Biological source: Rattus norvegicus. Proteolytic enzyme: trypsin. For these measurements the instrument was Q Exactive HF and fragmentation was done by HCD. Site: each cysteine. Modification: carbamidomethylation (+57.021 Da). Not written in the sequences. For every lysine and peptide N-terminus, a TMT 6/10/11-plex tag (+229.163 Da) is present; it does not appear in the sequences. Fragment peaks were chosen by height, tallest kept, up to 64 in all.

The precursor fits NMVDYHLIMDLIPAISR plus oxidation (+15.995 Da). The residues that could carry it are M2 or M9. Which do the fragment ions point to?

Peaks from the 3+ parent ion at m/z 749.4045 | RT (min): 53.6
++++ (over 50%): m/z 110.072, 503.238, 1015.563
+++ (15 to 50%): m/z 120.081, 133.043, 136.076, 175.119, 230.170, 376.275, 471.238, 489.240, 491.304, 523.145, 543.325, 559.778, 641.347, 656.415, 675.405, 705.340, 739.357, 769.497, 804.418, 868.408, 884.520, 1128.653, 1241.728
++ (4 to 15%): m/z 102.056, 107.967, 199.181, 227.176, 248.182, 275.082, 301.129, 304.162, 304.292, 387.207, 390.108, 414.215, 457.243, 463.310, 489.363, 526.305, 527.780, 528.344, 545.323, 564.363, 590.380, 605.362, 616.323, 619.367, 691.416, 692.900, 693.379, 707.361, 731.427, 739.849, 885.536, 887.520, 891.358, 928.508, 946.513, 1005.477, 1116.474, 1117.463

The site that agrees with b6²⁺ at 503.238, y9 at 1015.563 and y10 at 1128.653 is M2 and not M9. With the modification at M2, the peptide reads NM[+15.9949]VDYHLIMDLIPAISR.

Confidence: 0.99
Peak identities: H immonium at 110.072, Y immonium at 136.076, y1 at 175.119, internal LI-CO at 199.181, internal LI at 227.176, intact tag at 230.170, internal YH at 301.129, internal YHL at 414.215, b6²⁺ at 503.238, y5-NH3 at 526.305, y5 at 543.325, b7²⁺ at 559.778, b8²⁺ at 616.323, b4-CH4SO at 641.347, y6 at 656.415, b4 at 705.340, b10²⁺ at 739.357, y7 at 769.497, b5 at 868.408, y8 at 884.520, b6 at 1005.477, y9 at 1015.563, y10 at 1128.653, y11 at 1241.728